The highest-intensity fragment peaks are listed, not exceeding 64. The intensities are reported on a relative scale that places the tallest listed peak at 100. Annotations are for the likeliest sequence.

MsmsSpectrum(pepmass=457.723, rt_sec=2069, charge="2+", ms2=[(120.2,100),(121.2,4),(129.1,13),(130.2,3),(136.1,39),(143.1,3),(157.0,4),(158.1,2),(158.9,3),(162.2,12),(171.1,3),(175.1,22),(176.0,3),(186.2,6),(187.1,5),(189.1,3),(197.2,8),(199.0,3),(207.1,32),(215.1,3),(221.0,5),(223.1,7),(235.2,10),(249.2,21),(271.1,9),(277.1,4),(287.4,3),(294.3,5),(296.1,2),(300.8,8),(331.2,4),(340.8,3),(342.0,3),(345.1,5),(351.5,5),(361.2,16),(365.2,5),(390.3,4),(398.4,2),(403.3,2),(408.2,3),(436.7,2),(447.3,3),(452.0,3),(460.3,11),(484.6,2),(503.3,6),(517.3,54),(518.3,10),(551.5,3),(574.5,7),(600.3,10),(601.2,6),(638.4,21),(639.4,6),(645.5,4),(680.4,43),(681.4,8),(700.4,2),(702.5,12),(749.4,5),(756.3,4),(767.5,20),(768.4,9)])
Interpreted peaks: 175.1 y1 +R | 361.2 y3 +AD | 460.3 y4 +V | 517.3 y5 +G | 680.4 y6 +Y | 767.5 y7 +S | 235.2 b2 +FS | 749.4 y7-H2O | 207.1 a2 | 136.1 imm. Y | 518.3 y5 iso1 | 681.4 y6 iso1 | 768.4 y7 iso1
Rank 1: FSYGVADR
Estimated confidence: very strong
Chemical formula: C41H59N11O13 | Share of listed intensity explained: 43% | Bond coverage: 6 of 7 | Precursor neutral mass: 913.431 Da | Stretches of unproven order: A6-D7

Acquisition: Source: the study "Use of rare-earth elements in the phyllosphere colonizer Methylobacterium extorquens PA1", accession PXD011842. Organism(s): Methylorubrum extorquens PA1. Experimental condition: strain: PA1; material: bacterial cells. For digestion, trypsin was used. Acquisition details: instrument Orbitrap Fusion, fragmentation HCD. Low-resolution MS/MS; allow 0.5 m/z on fragment masses.